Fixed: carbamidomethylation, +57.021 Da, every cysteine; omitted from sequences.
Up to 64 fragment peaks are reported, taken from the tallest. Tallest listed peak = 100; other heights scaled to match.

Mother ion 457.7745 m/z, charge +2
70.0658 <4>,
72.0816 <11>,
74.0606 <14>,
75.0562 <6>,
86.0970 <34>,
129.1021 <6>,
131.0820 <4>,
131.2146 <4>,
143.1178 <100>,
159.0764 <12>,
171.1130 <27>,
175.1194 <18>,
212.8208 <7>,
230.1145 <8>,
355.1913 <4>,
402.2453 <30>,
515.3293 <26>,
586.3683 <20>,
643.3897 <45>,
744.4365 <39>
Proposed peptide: GITGAIVQR
Probability correct: 99%
Mods: none
Elemental formula: C39H71N13O12
Monoisotopic mass: 913.5345 Da
Precursor mass error: -0.1 ppm
Backbone bonds with an ion: 6 of 8
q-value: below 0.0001
Measured neutral mass: 913.534 Da
Explained peaks:
mz,ion
72.0816,immonium V
74.0606,immonium T
86.0970,immonium L/I
131.0820,internal TG-28
143.1178,a2
159.0764,internal TG
171.1130,b2
175.1194,y1
230.1145,internal TGA
402.2453,y3
515.3293,y4
586.3683,y5
643.3897,y6
744.4365,y7

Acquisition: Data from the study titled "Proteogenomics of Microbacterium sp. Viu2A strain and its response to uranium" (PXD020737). Sample: Microbacterium sp. Sample conditions: strain: Viu2A. The digest was prepared with trypsin. Source instrument: Q Exactive HF.